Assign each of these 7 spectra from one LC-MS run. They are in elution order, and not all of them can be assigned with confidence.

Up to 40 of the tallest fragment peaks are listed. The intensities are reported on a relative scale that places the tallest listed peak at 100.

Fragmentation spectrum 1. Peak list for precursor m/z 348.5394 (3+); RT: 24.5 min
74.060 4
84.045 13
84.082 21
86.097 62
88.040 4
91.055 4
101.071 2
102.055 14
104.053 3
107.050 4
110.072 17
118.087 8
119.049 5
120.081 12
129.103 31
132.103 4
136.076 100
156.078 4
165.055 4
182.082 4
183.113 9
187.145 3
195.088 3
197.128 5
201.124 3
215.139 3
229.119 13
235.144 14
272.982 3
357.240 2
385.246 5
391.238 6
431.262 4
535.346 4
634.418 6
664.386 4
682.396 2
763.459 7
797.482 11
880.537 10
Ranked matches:
1. YVKRLHEV (confidence 0.70)
2. other (confidence 0.30)
Interpreted peaks:
84.045: E-H2O immonium
84.082: K-NH3 immonium
86.097: L/I immonium
102.055: E immonium
110.072: H immonium
118.087: y1
136.076: Y immonium
229.119: y2-H2O
235.144: a2
391.238: b3
535.346: internal KRLH
763.459: y6-H2O
797.482: b6
880.537: y7

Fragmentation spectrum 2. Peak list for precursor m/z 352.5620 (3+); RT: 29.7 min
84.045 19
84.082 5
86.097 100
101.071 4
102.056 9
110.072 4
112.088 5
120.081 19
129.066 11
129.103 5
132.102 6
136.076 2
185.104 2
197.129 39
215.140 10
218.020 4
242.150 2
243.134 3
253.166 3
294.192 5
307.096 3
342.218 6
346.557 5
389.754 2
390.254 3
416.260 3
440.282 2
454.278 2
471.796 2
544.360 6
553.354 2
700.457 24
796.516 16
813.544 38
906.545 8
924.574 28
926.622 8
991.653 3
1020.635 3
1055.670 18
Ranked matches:
1. EILRKRQL (confidence 0.99)
Monoisotopic mass: 1054.6611 Da; Precursor error: +2.9 ppm; Explained intensity: 73%; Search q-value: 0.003; Protein: Pre-mRNA-splicing factor 18 (PRPF18, Q99633)
Interpreted peaks:
84.045: E-H2O immonium
84.082: K-NH3 immonium
86.097: L/I immonium
101.071: Q immonium
102.056: a1
112.088: R-NH3 immonium
132.102: y1
215.140: a2
242.150: y2-H2O
243.134: b2
342.218: y5-NH3++
346.557: parent-H2O+++
389.754: b6-H2O++
390.254: b6-NH3++
416.260: y3
454.278: b7-NH3++
544.360: y4
700.457: y5
796.516: b6
813.544: y6
924.574: b7
926.622: y7
1055.670: parent

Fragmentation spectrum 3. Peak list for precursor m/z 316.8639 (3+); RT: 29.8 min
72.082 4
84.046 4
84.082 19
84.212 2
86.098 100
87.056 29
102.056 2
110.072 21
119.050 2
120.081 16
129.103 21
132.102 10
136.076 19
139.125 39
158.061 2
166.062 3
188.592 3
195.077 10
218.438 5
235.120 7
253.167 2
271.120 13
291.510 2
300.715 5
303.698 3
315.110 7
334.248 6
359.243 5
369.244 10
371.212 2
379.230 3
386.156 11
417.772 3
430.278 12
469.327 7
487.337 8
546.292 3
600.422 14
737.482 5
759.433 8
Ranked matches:
1. NPHLRAKL (confidence 0.98)
Monoisotopic mass: 947.5665 Da; Precursor error: +3.6 ppm; Explained intensity: 55%; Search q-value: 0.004; Protein: Ubiquitin conjugation factor E4 A (UBE4A, Q14139)
Interpreted peaks:
84.082: K-NH3 immonium
86.098: L/I immonium
87.056: a1
110.072: H immonium
132.102: y1
195.077: b2-NH3
235.120: internal PH
300.715: y5++
369.244: y6++
417.772: y7++
469.327: y4-H2O
487.337: y4
600.422: y5
737.482: y6

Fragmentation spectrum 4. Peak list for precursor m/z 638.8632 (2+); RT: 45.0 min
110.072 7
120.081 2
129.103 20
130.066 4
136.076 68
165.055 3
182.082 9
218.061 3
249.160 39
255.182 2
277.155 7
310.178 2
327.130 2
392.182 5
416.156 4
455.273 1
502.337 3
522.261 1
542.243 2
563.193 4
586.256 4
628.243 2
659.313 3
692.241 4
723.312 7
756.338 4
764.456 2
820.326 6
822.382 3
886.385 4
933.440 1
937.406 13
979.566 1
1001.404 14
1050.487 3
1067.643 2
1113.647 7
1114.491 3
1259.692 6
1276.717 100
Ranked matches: unknown
Part of the spectrum fits: YLDYHM(ox)EKY, charge 2, m/z 639.28; its peaks: y1 182.082, b2 277.155, y2 310.178, b3 392.182, y4 586.256, y5 723.312, y7 1001.404, y8 1114.491

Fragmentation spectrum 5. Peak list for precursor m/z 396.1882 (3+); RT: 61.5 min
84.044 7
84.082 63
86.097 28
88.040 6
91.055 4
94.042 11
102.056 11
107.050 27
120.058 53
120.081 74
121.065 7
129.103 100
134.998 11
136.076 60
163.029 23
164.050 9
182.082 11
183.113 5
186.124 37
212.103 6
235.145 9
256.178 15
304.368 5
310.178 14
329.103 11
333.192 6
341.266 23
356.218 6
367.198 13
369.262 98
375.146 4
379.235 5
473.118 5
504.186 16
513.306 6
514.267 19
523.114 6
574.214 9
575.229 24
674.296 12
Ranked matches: unassigned

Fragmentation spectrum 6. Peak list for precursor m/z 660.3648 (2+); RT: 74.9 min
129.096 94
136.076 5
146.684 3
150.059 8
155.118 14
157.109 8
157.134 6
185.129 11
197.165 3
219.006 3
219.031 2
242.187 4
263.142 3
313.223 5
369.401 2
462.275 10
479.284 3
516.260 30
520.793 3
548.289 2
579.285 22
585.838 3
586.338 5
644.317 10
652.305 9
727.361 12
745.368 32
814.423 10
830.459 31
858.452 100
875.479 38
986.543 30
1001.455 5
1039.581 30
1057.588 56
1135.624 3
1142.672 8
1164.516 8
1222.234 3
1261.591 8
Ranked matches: none found

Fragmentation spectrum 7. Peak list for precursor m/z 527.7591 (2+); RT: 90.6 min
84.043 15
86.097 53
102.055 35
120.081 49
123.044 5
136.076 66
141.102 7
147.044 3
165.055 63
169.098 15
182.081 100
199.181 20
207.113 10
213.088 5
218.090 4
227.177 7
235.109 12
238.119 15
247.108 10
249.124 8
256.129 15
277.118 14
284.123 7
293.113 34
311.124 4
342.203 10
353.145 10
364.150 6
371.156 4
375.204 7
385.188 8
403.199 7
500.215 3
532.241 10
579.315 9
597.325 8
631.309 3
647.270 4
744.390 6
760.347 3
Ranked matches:
1. LLDPASFEY (confidence 0.90)
Monoisotopic mass: 1053.5019 Da; Precursor error: +1.7 ppm; Explained intensity: 82%; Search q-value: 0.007; Protein: Non-receptor tyrosine-protein kinase TYK2 (TYK2, P29597)
Interpreted peaks:
84.043: E-H2O immonium
86.097: L/I immonium
102.055: E immonium
120.081: F immonium
136.076: Y immonium
141.102: internal PA-CO
169.098: internal PA
182.081: y1
199.181: a2
207.113: internal SF-CO
213.088: internal DP
227.177: b2
235.109: internal SF
238.119: internal PAS-H2O
249.124: internal FE-CO
256.129: internal PAS
277.118: internal FE
284.123: internal DPA
293.113: y2-H2O
311.124: y2
342.203: b3
364.150: internal SFE
371.156: internal DPAS
403.199: internal PASF
532.241: internal PASFE
579.315: b6-H2O
597.325: b6
744.390: b7

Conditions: Material from Homo sapiens was analysed. Sample details: extract: MHC class I immunoprecipitated peptides. Was there a digestion step? No, the peptides were measured without protease treatment. What were the spectra measured on? orbitrap.